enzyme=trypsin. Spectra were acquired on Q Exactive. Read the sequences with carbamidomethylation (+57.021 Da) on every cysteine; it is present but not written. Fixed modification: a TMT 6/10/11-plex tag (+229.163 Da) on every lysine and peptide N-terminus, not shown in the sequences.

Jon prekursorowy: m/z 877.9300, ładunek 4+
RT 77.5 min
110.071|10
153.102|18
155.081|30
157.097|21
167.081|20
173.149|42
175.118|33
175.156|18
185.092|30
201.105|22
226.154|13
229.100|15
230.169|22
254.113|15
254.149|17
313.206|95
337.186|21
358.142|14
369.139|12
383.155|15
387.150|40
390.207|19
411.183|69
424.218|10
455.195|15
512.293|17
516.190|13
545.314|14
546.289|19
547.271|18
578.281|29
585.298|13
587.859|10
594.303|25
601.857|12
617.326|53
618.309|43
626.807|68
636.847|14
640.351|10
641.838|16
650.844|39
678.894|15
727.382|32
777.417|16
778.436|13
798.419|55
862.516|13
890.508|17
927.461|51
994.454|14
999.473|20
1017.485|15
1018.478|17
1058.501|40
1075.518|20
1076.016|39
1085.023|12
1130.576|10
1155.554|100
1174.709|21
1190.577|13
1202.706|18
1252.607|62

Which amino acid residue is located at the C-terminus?
Arginine [R].

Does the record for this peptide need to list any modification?
Yes, it bears phosphorylation on T1.

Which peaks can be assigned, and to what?
175.118 y1 | 512.293 y4 | 640.351 y5 | 727.382 y6 | 798.419 y7 | 927.461 y8 | 1058.501 y9 | 1155.554 y10 | 578.281 y10^2+ | 1252.607 y11 | 626.807 y11^2+ | 411.183 b1 | 594.303 b8^2+ | 650.844 b9^2+ | 777.417 b12^2+ | 778.436 b5-98 | 545.314 b8-98^2+ | 585.298 b8-18^2+ | 1202.706 b9-98 | 601.857 b9-98^2+ | 641.838 b9-18^2+ | 678.894 b11-98^2+ | 155.081 int. PG | 157.097 int. GV | 167.081 int. SP-18 | 185.092 int. SP | 201.105 int. PM-28 | 229.100 int. PM | 254.149 int. PGV | 358.142 int. PME | 387.150 int. PSSD | 455.195 int. EPPM | 516.190 int. PSSDE | 110.071 immonium H | 230.169 intact tag

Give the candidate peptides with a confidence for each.
T(ph)PPRDLPTIPGVTSPSSDEPPMEASQSHLR [high, 99%]

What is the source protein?
Eukaryotic translation initiation factor 4E-binding protein 1 (EIF4EBP1, Q13541), residues 70 to 99.